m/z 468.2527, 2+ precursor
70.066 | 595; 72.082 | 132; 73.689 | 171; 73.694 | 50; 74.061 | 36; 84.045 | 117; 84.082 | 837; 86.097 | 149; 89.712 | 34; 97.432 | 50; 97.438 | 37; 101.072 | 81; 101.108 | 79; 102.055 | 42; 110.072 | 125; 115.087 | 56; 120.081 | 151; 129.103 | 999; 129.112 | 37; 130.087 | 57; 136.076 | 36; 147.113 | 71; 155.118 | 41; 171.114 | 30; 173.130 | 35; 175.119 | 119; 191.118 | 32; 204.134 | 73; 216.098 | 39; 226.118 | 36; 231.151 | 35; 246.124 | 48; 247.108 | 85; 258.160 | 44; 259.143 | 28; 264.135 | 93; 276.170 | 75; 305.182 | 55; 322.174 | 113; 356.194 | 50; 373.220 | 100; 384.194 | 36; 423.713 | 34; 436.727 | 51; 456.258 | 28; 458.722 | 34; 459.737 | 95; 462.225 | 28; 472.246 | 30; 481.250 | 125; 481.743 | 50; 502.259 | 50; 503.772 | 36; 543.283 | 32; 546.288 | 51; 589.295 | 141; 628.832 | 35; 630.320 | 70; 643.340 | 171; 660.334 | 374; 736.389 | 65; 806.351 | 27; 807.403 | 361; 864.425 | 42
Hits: {"KFASEPTR": 0.99}
Modified residues: none; Molecular formula: C41H66N12O13; Share of listed intensity explained: 47%; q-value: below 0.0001; Protein's organism: Mus musculus; Observed mass: 934.491 Da; Order not shown by the fragments: none
Fragment ions:
- 70.066: immonium P
- 74.061: immonium T
- 84.045: immonium E-H2O
- 84.082: immonium K-NH3
- 101.108: a1+
- 102.055: immonium E
- 120.081: immonium F
- 129.112: immonium R
- 175.119: y1+
- 258.160: b2-H2O+
- 259.143: b2-NH3+
- 276.170: b2+
- 356.194: y3-NH3+
- 373.220: y3+
- 459.737: prec-NH3++
- 502.259: y4+
- 589.295: y5+
- 660.334: b6+
- 807.403: y7+

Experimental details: Sampled organism(s): Mus musculus. The proteins were cleaved with trypsin. MS2 spectra: HCD, acquired on Q Exactive Plus.